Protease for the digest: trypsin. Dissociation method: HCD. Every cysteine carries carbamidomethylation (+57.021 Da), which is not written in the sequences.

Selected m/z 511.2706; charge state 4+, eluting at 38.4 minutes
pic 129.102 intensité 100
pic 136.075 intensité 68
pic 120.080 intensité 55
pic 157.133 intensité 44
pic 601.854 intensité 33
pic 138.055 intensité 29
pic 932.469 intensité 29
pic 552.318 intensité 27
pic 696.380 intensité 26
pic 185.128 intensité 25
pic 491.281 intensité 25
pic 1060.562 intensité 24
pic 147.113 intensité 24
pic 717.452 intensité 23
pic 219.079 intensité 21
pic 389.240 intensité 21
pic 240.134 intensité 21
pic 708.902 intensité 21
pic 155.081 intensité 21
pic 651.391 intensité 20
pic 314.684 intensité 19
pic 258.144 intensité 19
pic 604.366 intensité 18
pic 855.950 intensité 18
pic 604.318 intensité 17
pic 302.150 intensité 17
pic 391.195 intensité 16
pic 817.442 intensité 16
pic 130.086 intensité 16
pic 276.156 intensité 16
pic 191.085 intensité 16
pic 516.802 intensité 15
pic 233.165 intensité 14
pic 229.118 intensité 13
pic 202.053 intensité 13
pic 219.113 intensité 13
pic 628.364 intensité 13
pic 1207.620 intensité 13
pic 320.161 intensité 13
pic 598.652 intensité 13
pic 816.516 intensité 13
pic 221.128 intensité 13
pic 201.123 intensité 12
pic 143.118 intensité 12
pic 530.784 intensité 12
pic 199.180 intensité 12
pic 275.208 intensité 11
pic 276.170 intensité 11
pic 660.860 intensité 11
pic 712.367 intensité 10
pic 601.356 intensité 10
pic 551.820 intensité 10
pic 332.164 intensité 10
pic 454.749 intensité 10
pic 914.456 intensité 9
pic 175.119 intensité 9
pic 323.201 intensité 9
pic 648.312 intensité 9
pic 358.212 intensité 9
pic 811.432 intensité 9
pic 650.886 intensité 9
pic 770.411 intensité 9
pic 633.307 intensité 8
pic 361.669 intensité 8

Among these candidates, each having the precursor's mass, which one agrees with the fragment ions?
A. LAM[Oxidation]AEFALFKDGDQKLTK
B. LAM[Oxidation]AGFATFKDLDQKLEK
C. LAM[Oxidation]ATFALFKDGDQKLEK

Choice C (LAM[Oxidation]ATFALFKDGDQKLEK).

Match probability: 0.99
Matched peaks:
120.080	F immonium
129.102	y1-H2O
130.086	y1-NH3
147.113	y1
157.133	a2
185.128	b2
258.144	y2-H2O
276.156	y2
302.150	internal-ATF-H2O
314.684	y5-NH3²⁺
320.161	internal-ATF
323.201	y5²⁺
332.164	b3
389.240	y3
391.195	internal-FKD
530.784	y9²⁺
604.318	y10²⁺
628.364	y5-NH3
633.307	b6-H2O
660.860	y11²⁺
696.380	y12²⁺
811.432	y14-H2O²⁺
817.442	y7
855.950	y15²⁺
914.456	y8-H2O
932.469	y8
1060.562	y9
1207.620	y10